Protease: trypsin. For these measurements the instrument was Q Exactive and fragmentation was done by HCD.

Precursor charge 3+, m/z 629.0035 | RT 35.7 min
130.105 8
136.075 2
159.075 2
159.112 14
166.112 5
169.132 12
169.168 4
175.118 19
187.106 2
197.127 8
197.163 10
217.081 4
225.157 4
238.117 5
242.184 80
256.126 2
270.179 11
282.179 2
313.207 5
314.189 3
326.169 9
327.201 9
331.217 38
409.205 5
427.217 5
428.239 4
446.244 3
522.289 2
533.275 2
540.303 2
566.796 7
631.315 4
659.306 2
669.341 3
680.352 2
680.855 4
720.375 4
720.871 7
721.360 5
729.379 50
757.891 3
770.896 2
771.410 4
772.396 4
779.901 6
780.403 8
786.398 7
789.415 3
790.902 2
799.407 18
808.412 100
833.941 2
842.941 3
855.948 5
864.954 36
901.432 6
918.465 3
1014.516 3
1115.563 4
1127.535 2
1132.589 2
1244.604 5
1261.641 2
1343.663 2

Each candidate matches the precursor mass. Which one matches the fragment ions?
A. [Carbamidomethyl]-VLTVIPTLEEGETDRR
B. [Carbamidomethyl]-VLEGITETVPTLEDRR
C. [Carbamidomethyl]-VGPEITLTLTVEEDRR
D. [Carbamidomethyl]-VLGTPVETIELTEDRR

D.

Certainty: 85%
Fragment annotation: y(1) (175.118), y(2) (331.217), y(2)++ (166.112), y(3) (446.244), y(6) (789.415), y(7) (918.465), y(9) (1132.589), y(9)++ (566.796), y(10) (1261.641), y(10)++ (631.315), y(11)++ (680.855), y(12)++ (729.379), y(13)++ (779.901), y(14)++ (808.412), y(15)++ (864.954), b(2) (270.179), b(3) (327.201), b(15)++ (855.948), y(2)-H2O (313.207), y(2)-NH3 (314.189), y(5)-NH3 (659.306), y(6)-H2O (771.410), y(6)-NH3 (772.396), y(7)-NH3 (901.432), y(8)-NH3 (1014.516), y(9)-NH3 (1115.563), y(10)-NH3 (1244.604), y(11)-NH3 (1343.663), y(12)-H2O++ (720.375), y(12)-NH3++ (720.871), y(13)-H2O++ (770.896), y(14)-H2O++ (799.407), a(2) (242.184), internal GT (159.075), internal PV-CO (169.132), internal PV (197.127), internal GTP-H2O (238.117), internal GTP (256.126), internal PVE (326.169), internal TPVE (427.217), internal PVETIE (669.341), y(13)++ isotope (780.403)